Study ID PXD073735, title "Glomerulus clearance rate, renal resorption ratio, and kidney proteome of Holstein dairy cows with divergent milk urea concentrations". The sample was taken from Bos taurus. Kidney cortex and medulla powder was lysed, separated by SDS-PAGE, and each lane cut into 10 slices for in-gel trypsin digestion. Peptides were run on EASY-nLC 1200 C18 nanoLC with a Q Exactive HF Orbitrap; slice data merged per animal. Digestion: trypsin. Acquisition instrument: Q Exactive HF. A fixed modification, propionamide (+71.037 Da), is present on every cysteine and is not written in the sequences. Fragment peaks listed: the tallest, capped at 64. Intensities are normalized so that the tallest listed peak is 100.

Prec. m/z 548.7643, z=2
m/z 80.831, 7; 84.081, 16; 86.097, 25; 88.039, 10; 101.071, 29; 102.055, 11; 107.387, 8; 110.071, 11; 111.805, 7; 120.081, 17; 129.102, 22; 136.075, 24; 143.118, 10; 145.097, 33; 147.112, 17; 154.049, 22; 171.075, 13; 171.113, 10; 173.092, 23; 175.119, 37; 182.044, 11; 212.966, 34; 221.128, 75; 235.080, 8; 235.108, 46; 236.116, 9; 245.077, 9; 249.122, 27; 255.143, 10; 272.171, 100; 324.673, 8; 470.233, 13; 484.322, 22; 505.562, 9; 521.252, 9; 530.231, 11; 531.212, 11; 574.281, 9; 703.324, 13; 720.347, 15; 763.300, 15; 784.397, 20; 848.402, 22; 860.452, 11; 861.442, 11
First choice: TFGAAQAQM(+15.99)R (confidence 0.90)
Modified residues: oxidation on M9
Molecular formula: C45H73N15O15S
Monoisotopic mass: 1095.5131 Da
Precursor mass error: +0.8 ppm
Intensity explained: 28%
Cleavages seen: 4 of 9
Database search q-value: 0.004
Labelled peaks: Q immonium = 101.071, F immonium = 120.081, y1 = 175.119, a2 = 221.128, b2 = 249.122, y4 = 521.252, y6-17 = 703.324, y6 = 720.347, y8 = 848.402